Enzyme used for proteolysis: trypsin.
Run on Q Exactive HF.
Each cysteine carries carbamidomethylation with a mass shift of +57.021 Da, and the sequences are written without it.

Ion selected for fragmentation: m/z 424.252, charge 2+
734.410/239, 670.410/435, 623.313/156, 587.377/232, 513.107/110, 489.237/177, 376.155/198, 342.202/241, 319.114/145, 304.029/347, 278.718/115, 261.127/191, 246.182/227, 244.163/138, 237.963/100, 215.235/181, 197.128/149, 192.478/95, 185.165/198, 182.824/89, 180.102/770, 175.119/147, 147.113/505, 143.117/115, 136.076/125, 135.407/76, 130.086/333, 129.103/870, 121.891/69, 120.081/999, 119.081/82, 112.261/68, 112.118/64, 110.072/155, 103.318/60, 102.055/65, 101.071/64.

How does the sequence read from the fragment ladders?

The neutral mass of the precursor (m/z 424.252, 2+) is 846.489 Da.

y series, read from the C-terminus, beginning at water plus a proton (19.018):
y1 147.113: +128.095 = K
y2 246.182: +99.069 = V
y(n) 587.377: +341.195 = a gap, left open
y(n) 734.410: +147.033 = M(+15.99)
Remainder from the last y ion to MH+: 113.09 = L/I

The b-ion series, read from the N-terminus, with a start of 1.007 (one proton):
b2 261.127: +260.120 = a gap that fits L/I + M(+15.99), or P + Y (order open)
b4 489.237: +228.110 = a gap that fits D + L/I, or E + V, or M + P (order open)
Mass difference, last b ion to MH+ minus H2O: 340.25 = a gap, left open

Joining the ladders at b 489.237 and y 246.182: 113.09 = L/I

That gives LM[+15.9949][228.110]LVK; these steps do not settle the rest. Mass does not tell L from I, so L stands for either.

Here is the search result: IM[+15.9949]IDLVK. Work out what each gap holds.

ID accounts for the 228.110 gap (calc. 228.111).
Calculated mass 846.488 Da; observed 846.489 Da.

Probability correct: 99%
Annotated peaks:
m/z 129.103: y(1)-H2O
m/z 130.086: y(1)-NH3
m/z 147.113: y(1)
m/z 197.128: b(2)-CH4SO
m/z 246.182: y(2)
m/z 261.127: b(2)
m/z 342.202: int(IDL)
m/z 376.155: int(M[+15.9949]ID)
m/z 489.237: b(4)
m/z 587.377: y(5)
m/z 670.410: y(6)-CH4SO
m/z 734.410: y(6)